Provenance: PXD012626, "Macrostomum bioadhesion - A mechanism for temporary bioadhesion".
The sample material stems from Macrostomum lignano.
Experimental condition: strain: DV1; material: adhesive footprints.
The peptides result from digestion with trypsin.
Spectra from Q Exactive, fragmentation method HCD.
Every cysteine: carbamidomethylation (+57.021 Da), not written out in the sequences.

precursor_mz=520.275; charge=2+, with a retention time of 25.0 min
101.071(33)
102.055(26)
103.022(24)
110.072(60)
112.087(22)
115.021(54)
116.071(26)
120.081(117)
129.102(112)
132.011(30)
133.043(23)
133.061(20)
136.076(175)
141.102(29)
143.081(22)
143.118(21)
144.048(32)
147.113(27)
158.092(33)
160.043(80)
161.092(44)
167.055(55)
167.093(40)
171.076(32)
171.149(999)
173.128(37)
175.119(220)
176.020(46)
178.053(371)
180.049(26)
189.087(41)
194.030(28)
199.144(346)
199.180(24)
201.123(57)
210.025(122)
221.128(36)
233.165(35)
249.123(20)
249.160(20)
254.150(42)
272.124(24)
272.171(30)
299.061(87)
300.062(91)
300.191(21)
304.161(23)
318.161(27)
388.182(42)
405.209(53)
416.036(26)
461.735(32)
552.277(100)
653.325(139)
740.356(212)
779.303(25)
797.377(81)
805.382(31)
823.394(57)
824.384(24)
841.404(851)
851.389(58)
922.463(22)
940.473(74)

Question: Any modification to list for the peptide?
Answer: No, nothing to report.

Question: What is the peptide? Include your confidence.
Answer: VVTSTFTER
Match probability: 99%

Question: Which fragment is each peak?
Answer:
mz,ion
171.149,a2
841.404,y7
199.144,b2
175.119,y1
740.356,y6
653.325,y5
120.081,imm(F)
552.277,y4
940.473,y8
823.394,y7-H2O
201.123,internal VT
405.209,y3
161.092,internal TS-CO
388.182,y3-NH3
189.087,internal TS
173.128,internal VT-CO
221.128,internal TF-CO
158.092,y1-NH3
461.735,y8-H2O(2+)
171.076,internal TS-H2O
318.161,y5-H2O(2+)
102.055,imm(E)
824.384,y7-NH3
304.161,y2
922.463,y8-H2O
112.087,imm(R-NH3)
300.191,b3
249.123,internal TF

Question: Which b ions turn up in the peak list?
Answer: b2 and b3.